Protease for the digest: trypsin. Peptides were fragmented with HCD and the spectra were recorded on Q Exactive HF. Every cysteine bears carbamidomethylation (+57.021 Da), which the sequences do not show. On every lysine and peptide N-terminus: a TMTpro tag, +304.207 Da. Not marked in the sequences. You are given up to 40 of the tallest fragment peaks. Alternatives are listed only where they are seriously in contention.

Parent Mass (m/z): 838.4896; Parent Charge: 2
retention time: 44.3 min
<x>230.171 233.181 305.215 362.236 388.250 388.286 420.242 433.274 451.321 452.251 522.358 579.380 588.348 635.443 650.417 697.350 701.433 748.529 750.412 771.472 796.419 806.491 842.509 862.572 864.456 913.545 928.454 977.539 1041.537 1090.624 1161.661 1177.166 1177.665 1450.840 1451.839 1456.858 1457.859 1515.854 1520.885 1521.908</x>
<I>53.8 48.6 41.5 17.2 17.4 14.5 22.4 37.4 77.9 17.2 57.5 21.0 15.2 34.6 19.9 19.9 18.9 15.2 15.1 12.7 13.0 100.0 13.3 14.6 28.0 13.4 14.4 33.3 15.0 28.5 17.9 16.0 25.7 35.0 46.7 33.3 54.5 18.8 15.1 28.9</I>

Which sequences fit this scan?
M[+15.9949]SFQNLLAK
Probability correct: 99%

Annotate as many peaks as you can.
305.22: cleaved tag | 451.32: y1 | 452.25: b1 | 522.36: y2 | 635.44: y3 | 748.53: y4 | 750.41: b4-CH4SO | 806.49: prec-CH4SO++ | 862.57: y5 | 864.46: b5-CH4SO | 928.45: b5 | 977.54: b6-CH4SO | 1041.54: b6 | 1090.62: b7-CH4SO | 1161.66: b8-CH4SO
Likely co-fragmented peptide: DYNVTANSKLVIITAGAR/3 at m/z 838.82, with 588.35: y6 | 697.35: b3 | 701.43: y7 | 796.42: b4